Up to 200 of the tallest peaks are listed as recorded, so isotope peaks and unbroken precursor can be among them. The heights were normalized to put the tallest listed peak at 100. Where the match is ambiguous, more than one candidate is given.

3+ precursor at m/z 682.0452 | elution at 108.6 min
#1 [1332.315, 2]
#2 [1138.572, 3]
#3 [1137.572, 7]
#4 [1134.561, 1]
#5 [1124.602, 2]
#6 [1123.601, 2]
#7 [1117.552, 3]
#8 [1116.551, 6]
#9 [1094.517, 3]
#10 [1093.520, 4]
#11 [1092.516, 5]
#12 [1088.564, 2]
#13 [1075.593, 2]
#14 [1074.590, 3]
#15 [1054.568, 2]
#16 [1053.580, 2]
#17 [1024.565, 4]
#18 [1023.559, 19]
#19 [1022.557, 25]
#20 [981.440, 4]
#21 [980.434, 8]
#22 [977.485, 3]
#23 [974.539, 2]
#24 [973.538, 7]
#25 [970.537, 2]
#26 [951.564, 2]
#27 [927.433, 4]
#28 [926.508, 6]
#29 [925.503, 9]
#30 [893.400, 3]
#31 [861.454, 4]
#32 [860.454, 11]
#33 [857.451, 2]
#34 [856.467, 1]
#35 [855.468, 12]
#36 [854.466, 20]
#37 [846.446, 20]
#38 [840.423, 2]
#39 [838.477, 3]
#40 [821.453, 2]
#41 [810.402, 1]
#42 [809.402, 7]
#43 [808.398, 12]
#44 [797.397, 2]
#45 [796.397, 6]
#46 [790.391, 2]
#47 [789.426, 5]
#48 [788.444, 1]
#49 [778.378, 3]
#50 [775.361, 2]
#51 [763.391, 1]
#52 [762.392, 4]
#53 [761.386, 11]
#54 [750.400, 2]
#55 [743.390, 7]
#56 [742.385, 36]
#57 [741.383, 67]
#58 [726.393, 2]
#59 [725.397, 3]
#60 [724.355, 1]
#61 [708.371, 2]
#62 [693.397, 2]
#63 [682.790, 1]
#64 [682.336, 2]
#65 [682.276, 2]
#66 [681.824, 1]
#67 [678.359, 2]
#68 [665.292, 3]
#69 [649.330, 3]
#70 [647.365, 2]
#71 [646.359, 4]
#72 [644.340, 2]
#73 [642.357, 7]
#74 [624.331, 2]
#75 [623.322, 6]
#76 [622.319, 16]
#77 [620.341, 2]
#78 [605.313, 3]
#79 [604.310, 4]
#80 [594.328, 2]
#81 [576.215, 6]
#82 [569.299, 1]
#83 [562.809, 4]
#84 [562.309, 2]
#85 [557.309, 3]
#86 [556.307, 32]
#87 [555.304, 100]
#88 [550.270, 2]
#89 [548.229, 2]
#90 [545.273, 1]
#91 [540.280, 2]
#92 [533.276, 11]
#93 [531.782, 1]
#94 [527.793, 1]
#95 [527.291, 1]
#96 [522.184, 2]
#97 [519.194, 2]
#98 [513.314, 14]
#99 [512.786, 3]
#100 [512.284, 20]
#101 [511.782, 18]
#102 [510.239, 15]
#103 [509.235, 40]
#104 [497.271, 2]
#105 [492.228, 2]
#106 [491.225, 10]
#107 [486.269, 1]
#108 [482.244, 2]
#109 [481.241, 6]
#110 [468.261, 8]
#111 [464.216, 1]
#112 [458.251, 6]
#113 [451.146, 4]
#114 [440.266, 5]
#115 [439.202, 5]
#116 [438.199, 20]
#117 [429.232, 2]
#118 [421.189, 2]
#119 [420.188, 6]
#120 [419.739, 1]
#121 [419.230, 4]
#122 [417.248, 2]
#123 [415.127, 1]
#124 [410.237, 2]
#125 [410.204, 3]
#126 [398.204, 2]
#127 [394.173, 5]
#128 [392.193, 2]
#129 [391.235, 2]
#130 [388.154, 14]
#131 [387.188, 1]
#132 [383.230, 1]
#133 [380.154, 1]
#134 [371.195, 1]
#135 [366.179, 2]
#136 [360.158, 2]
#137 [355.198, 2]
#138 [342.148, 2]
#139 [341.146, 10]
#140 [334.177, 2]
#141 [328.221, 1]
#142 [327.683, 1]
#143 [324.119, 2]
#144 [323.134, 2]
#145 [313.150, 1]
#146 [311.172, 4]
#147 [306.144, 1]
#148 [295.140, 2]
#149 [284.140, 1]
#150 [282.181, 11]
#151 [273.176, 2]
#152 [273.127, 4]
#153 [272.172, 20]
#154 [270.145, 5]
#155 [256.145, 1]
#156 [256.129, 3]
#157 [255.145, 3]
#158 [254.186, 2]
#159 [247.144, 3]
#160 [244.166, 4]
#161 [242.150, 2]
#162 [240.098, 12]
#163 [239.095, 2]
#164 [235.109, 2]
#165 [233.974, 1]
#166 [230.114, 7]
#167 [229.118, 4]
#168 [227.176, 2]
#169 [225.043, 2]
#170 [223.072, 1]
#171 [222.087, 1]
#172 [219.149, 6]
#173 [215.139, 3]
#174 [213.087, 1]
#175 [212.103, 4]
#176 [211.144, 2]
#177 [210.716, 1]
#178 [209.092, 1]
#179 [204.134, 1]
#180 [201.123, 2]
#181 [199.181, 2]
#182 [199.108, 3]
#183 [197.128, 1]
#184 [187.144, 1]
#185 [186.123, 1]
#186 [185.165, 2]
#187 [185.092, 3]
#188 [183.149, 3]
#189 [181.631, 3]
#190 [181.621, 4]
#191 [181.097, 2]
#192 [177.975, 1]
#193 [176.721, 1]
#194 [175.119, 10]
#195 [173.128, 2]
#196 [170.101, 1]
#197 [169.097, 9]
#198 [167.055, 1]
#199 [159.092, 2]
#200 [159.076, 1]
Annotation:
| m/z | ion |
|---|---|
| 533.276 | y5+ |
| 646.359 | y6+ |
| 761.386 | y7+ |
| 860.454 | y8+ |
| 973.538 | y9+ |
| 1074.590 | y10+ |
| 247.144 | b2+ |
| 334.177 | b3+ |
| 545.273 | b5+ |
| 644.340 | b6+ |
| 857.451 | b8+ |
| 970.537 | b9+ |
| 181.097 | y3-H2O++ |
| 642.357 | y12-H2O++ |
| 725.397 | b7-H2O+ |
| 840.423 | b8-NH3+ |
| 1053.580 | b10-H2O+ |
| 219.149 | a2+ |
| 1022.557 | precursor++ |
| 647.365 | y6+ iso1 |
| 762.392 | y7+ iso1 |
| 763.391 | y7+ iso2 |
| 861.454 | y8+ iso1 |
| 974.539 | y9+ iso1 |
| 1075.593 | y10+ iso1 |
Candidate peptides:
1. VFSPNVVNLTLVDLPGMTK [fairly confident]
Calculated mass: 2043.1074 Da; Precursor mass error: +3.1 ppm; Share of listed intensity explained: 11%; Backbone bonds with an ion: 11 of 18; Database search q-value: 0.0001; Neutral mass: 2043.114 Da; Stretches of unproven order: V1-F2, P4-N5, V7-N8, P15-K19

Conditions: Sample source (organism): Cricetulus griseus. Conditions of this sample: strain: CHO-K1GS (non-antibody producing); material: cell pellet; medium: CD FortiCHO with 4 mM L-glutamine; treatment: cycloheximide before harvest; dose: 100 µg/ml for 5 min; time: 96 h (exponential phase). The protease used was trypsin. Spectra from Orbitrap Eclipse, fragmentation method HCD.